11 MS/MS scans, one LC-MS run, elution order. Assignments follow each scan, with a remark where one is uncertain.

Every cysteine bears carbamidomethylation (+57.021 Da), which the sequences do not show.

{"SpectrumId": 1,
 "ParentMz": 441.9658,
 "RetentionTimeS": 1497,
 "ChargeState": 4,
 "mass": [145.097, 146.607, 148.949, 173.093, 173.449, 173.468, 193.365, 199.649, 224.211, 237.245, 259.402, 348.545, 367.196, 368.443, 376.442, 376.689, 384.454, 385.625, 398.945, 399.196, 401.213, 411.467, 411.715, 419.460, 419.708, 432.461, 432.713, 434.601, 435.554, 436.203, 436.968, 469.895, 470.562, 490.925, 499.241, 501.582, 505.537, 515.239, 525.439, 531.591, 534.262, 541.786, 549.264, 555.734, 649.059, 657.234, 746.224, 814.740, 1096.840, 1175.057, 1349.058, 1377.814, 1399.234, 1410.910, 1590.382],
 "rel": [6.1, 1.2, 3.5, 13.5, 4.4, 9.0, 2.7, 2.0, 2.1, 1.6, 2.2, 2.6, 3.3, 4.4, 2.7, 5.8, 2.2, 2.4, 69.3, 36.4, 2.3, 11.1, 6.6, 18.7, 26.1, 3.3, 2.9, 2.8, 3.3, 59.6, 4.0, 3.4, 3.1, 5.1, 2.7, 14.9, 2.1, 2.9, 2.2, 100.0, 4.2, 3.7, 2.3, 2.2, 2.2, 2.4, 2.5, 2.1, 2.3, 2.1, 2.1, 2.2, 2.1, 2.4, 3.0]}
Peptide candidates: unidentified

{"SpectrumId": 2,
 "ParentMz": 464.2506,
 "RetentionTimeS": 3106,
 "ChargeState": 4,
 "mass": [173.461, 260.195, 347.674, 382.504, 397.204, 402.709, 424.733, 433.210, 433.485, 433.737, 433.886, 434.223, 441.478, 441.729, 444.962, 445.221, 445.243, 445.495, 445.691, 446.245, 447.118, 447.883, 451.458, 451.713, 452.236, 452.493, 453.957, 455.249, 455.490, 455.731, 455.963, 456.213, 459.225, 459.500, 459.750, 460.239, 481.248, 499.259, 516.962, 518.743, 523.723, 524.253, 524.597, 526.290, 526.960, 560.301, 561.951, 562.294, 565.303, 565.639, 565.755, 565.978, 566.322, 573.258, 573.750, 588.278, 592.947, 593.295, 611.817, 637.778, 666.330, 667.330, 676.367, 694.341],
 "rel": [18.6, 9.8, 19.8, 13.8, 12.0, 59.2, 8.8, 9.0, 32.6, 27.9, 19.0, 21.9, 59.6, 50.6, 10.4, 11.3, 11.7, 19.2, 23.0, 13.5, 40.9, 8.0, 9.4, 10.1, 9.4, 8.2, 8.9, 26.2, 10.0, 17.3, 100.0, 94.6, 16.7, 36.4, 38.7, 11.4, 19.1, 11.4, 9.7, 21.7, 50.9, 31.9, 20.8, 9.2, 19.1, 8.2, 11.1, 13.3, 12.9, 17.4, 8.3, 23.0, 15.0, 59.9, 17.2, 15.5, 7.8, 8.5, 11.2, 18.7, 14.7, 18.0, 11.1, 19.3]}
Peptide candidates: unassigned

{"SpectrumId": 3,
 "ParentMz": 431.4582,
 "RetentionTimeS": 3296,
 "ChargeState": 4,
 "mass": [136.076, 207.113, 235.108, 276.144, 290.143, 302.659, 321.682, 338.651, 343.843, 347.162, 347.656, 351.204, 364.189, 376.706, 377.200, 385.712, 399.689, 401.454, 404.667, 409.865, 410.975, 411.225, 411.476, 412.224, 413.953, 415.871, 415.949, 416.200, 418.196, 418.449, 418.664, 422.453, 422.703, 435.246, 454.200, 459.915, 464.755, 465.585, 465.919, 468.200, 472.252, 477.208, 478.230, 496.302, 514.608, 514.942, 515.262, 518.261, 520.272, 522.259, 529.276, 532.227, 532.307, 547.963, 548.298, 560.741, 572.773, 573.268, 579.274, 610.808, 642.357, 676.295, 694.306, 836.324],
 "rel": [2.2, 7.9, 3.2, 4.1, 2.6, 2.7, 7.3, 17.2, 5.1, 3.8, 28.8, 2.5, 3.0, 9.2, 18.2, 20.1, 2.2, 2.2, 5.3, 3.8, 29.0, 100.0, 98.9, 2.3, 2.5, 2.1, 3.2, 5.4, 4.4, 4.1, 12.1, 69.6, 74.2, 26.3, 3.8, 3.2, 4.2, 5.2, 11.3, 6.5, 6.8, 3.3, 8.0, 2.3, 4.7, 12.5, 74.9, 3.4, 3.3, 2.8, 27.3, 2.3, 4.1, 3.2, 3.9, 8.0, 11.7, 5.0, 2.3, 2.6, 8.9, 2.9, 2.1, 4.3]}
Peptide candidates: no peptide assigned

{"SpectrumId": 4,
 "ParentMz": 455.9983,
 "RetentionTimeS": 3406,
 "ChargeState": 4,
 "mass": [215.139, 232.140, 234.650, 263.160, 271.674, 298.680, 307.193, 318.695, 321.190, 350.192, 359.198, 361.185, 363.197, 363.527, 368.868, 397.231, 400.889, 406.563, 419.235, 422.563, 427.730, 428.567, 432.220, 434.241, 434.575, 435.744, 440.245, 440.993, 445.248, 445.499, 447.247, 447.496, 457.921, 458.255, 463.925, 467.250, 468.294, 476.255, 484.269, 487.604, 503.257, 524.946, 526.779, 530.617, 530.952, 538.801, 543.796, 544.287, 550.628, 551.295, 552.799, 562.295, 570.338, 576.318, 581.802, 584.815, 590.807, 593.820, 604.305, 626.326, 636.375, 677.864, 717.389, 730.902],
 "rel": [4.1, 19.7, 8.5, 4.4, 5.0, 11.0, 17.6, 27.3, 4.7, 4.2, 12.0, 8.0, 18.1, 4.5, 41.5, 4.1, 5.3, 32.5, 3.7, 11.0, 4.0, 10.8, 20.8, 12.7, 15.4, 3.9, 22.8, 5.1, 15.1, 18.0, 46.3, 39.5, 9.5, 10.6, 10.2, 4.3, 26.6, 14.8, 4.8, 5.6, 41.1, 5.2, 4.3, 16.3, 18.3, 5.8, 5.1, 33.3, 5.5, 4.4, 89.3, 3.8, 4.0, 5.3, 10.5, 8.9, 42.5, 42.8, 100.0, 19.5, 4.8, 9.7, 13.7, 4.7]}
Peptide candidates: unidentified

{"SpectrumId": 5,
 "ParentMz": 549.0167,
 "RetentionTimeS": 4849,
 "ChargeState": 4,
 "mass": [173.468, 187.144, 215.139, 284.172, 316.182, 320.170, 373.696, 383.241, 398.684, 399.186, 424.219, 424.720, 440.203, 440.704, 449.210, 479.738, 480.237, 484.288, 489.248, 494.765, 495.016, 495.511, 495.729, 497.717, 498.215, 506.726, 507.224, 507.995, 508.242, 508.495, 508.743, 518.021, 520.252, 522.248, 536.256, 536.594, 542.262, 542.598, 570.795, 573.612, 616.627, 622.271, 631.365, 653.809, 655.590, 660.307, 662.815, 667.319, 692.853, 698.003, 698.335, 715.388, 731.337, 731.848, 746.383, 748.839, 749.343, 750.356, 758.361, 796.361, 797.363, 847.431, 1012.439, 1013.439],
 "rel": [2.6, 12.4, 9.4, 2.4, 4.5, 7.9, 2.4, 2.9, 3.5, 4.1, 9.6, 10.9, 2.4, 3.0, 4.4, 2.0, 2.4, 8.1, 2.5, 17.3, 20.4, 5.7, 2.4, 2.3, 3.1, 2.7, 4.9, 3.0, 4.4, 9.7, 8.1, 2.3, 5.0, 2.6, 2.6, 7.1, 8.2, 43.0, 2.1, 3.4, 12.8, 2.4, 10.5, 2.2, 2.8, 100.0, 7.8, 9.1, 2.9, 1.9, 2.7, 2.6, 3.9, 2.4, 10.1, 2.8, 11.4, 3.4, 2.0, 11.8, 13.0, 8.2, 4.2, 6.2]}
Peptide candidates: no reliable match

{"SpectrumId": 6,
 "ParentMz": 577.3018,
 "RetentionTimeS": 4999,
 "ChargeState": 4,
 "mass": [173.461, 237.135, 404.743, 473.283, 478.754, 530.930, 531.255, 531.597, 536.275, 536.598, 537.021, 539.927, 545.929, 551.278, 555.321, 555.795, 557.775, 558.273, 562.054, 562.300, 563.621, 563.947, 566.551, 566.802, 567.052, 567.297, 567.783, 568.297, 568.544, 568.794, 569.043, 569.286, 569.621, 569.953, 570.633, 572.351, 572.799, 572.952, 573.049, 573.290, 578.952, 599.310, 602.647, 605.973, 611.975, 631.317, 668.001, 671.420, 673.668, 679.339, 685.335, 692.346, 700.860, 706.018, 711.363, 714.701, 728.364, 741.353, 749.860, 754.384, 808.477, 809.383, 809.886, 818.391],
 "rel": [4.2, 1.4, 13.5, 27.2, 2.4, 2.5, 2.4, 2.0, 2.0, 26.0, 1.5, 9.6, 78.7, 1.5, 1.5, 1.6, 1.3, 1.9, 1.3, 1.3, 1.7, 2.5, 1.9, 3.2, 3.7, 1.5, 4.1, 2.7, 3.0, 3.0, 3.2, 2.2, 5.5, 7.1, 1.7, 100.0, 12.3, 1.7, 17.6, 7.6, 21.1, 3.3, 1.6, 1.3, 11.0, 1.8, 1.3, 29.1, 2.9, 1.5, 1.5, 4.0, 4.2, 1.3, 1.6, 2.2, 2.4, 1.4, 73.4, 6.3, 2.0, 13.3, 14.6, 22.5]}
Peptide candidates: unassigned

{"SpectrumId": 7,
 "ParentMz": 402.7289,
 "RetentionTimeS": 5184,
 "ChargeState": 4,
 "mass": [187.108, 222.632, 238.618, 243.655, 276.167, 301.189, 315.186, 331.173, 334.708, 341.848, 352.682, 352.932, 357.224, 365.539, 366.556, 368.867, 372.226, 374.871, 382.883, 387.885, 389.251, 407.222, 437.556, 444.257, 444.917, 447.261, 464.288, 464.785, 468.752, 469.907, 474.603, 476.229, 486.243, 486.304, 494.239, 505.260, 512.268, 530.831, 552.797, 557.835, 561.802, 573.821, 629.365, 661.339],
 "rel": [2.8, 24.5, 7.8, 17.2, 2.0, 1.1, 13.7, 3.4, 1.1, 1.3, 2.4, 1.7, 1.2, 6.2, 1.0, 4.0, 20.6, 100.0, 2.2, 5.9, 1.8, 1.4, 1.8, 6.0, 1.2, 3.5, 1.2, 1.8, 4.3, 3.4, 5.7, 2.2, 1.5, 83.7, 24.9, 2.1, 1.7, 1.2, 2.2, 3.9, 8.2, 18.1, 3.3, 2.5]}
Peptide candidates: unknown

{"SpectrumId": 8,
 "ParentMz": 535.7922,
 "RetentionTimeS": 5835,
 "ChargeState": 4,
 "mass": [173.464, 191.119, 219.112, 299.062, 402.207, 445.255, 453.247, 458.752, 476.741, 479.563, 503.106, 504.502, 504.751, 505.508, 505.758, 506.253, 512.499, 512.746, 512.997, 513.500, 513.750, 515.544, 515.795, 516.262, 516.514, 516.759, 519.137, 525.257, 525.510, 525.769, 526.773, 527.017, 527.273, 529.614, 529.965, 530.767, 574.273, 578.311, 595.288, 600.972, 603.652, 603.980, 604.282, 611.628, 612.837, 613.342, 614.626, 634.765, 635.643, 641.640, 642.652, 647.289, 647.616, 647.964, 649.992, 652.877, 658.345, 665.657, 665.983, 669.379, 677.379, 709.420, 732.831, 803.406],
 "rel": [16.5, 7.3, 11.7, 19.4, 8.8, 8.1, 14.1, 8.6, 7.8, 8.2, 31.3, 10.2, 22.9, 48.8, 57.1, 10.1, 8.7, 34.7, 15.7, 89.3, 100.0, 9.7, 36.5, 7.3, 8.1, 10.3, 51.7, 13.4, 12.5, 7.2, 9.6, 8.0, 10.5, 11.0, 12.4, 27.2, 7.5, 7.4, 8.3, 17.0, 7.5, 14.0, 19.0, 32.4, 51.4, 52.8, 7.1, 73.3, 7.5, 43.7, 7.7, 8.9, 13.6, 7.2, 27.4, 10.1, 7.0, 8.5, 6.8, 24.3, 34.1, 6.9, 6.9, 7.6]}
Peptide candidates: none found

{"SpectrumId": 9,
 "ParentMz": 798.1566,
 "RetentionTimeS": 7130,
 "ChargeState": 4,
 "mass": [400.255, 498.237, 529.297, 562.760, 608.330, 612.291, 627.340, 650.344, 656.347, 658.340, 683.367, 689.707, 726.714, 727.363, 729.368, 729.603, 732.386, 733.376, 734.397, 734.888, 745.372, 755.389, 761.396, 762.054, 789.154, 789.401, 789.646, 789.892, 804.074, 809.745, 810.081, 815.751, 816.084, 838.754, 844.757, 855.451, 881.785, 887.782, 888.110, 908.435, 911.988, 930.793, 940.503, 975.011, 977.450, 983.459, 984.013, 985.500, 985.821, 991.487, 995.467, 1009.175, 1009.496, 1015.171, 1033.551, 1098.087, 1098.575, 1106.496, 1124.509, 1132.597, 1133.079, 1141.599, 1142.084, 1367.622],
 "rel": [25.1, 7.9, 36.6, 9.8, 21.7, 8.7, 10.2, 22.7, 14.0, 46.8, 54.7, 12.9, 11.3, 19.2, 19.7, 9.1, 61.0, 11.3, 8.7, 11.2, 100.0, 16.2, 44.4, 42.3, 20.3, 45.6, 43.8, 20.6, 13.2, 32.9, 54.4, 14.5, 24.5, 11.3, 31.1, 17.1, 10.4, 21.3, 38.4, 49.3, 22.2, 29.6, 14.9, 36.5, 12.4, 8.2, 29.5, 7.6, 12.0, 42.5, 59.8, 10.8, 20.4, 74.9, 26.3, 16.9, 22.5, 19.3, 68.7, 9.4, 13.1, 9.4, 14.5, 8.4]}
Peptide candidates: no peptide assigned

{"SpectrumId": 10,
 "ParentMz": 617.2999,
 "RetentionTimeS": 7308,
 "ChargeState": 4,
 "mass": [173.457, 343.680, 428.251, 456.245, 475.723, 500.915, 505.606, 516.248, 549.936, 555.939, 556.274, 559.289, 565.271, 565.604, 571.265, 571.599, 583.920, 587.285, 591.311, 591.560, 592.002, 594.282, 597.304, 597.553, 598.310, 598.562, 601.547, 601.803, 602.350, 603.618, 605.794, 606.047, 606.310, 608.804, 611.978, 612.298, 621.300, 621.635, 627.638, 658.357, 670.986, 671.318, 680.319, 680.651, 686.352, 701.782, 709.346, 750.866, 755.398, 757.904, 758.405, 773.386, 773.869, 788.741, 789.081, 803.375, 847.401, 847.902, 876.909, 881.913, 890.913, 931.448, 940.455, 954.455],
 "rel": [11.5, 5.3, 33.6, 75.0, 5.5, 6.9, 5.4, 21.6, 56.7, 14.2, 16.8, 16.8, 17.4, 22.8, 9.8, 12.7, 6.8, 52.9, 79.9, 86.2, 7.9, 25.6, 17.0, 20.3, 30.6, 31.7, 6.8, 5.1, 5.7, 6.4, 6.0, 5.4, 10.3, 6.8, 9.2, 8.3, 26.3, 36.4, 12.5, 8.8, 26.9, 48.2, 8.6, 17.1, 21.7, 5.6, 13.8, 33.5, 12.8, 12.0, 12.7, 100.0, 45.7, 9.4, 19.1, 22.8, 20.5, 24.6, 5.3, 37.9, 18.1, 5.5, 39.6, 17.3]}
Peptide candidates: not identified

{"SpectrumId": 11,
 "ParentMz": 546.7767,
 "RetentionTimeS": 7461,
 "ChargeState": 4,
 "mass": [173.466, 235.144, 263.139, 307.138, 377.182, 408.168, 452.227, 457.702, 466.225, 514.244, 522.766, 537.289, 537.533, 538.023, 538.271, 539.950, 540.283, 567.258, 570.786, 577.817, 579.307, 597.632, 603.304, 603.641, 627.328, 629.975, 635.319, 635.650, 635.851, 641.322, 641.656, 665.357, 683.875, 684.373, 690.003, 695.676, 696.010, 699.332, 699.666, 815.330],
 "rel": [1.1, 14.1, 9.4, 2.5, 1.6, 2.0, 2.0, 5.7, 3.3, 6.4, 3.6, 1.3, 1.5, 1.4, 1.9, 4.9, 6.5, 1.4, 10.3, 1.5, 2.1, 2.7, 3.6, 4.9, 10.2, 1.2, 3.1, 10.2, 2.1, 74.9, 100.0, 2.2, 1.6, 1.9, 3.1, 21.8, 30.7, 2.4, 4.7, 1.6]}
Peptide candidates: unknown

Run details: Source organism: Mus musculus. The sample was digested using trypsin. Fragmentation by CID; spectra measured on LTQ Orbitrap Elite.